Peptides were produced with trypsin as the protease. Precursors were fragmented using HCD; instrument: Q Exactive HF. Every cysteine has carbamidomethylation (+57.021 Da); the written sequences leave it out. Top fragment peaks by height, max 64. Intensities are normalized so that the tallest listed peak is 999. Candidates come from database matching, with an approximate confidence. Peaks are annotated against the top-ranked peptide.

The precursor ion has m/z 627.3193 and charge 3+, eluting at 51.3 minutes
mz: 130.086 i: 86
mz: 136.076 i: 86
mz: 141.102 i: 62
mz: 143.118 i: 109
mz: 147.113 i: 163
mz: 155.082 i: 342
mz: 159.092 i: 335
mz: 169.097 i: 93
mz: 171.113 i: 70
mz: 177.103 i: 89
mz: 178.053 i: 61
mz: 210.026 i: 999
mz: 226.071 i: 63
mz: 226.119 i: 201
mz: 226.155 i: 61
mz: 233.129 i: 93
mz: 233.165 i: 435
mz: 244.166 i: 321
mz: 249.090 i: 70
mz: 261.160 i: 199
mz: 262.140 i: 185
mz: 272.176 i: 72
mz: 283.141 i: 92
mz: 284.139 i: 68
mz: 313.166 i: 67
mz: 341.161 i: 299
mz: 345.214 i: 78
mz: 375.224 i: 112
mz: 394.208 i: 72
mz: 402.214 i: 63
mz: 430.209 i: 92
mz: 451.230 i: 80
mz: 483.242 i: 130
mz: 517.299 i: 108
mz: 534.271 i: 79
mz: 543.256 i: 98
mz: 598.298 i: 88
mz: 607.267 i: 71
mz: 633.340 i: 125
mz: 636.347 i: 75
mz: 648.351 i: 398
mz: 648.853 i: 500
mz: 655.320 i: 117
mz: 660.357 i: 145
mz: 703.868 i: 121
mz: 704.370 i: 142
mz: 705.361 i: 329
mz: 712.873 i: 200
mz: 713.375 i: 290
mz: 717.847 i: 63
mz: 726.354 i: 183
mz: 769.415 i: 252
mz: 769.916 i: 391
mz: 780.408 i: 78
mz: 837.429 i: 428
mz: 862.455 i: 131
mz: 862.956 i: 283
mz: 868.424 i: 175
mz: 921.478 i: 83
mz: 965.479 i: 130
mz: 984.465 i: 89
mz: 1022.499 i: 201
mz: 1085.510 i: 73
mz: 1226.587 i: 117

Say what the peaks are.
147.11 is y1 | 244.17 is y2 | 345.21 is y3 | 517.30 is y5 | 705.36 is y7 | 868.42 is y8 | 965.48 is y9 | 483.24 is y9++ | 1022.50 is y10 | 1226.59 is y12 | 726.35 is y14++ | 261.16 is b2 | 130.09 is y1-NH3 | 226.16 is y2-H2O | 717.85 is y14-NH3++ | 636.35 is b6-H2O | 233.17 is a2 | 283.14 is internal PQG | 394.21 is internal PAPQ | 430.21 is internal PQGF | 451.23 is internal PAPQG | 598.30 is internal PAPQGF | 136.08 is imm. Y

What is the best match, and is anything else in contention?
IFPAPQGFGPYGMTATPK
Confidence: 0.99
Could also be: none in contention

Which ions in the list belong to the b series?
b2.

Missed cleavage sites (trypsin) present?
It has none.

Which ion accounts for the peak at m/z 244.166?
m/z: 244.166 | Ion: y2 | Description: the last 2 residues (PK), charge 1+

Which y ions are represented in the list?
y1, y2, y3, y5, y7, y8, y9, y10, y12 and y14.